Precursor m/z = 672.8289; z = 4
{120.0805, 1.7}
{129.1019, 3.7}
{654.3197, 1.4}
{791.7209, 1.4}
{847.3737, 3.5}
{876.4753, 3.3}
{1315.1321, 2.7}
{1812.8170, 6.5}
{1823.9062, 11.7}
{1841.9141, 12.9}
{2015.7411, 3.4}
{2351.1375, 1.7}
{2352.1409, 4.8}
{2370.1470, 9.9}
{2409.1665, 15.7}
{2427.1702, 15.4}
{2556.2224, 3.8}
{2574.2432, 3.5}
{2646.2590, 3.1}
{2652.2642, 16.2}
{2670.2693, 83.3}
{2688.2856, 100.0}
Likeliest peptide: GGFGPGKMDSRGEHRQDRRERPY
Posterior probability: 60%
Ion assignments: 120.0805 [F immonium], 847.3737 [b9], 876.4753 [y6], 1812.8170 [b17], 1823.9062 [y14-H2O], 1841.9141 [y14], 2352.1409 [y19-H2O], 2370.1470 [y19], 2409.1665 [y20-H2O], 2427.1702 [y20], 2556.2224 [y21-H2O], 2574.2432 [y21], 2688.2856 [p]

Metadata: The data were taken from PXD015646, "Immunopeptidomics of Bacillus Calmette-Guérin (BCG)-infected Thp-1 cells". Recorded for this sample: organism: Homo sapiens infected with Mycobacterium bovis BCG; strain: THP-1; material: macrophage-like cells (PMA-differentiated); treatment: infection with BCG-GFP; extract: HLA class I-bound peptides (W6/32 immunoprecipitation); fraction: pooled even HPLC fractions. No digest: the peptides were measured without adding a protease. Mass spectrometer used: Orbitrap Fusion Lumos.